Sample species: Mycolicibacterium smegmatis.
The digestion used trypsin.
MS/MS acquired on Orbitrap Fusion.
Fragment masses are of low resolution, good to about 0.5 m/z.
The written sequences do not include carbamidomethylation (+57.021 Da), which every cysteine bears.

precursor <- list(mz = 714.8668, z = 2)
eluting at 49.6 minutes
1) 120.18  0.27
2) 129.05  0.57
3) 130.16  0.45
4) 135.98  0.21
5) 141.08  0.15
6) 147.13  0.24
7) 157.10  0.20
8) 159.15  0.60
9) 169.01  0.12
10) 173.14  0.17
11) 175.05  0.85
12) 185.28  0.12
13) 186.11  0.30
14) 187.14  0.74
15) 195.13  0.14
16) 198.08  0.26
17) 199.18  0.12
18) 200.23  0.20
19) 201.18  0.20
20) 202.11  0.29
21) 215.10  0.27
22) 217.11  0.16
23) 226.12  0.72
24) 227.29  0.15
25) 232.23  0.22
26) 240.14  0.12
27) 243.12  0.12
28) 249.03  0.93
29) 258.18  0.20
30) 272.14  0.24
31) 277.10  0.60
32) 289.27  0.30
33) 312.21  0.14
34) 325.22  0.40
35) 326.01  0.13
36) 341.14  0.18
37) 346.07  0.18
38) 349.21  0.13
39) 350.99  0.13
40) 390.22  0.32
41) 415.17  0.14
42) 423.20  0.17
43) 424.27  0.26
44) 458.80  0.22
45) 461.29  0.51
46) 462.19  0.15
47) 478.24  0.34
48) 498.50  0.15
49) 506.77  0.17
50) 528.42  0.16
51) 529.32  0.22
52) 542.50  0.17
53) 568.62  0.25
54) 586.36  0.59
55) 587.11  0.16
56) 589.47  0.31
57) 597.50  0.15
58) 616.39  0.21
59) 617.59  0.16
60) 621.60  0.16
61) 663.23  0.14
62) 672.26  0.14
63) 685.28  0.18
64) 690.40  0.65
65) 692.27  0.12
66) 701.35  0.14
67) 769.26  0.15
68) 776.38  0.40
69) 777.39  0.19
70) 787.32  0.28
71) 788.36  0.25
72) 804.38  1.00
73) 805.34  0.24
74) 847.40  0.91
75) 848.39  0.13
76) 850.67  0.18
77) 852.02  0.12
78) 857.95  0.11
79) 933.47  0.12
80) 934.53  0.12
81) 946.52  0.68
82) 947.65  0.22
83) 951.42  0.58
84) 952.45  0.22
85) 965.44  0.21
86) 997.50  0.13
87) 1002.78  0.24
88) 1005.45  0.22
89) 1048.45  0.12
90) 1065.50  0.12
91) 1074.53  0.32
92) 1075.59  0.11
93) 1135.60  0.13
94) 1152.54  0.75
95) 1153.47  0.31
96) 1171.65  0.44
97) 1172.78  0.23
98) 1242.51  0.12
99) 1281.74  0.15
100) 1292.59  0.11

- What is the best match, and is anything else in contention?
  SVAPQVACNVLDR (99%)

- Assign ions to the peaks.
  175.05 y1+, 616.39 y5+, 776.38 y6+, 847.40 y7+, 424.27 y7++, 946.52 y8+, 1074.53 y9+, 1171.65 y10+, 586.36 y10++, 1242.51 y11+, 187.14 b2+, 258.18 b3+, 157.10 y1-H2O+, 272.14 y2-H2O+, 169.01 b2-H2O+, 240.14 b3-H2O+, 159.15 a2+, 777.39 y6+ 13C, 848.39 y7+ 13C, 947.65 y8+ 13C, 1075.59 y9+ 13C, 1172.78 y10+ 13C

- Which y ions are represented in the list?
  y1, y5, y6, y7, y8, y9, y10 and y11.

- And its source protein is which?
  Acyl-CoA dehydrogenase (MSMEG_0102, A0QNN0), residues 341 to 353 (shared; other genes: 1).

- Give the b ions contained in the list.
  b2 and b3.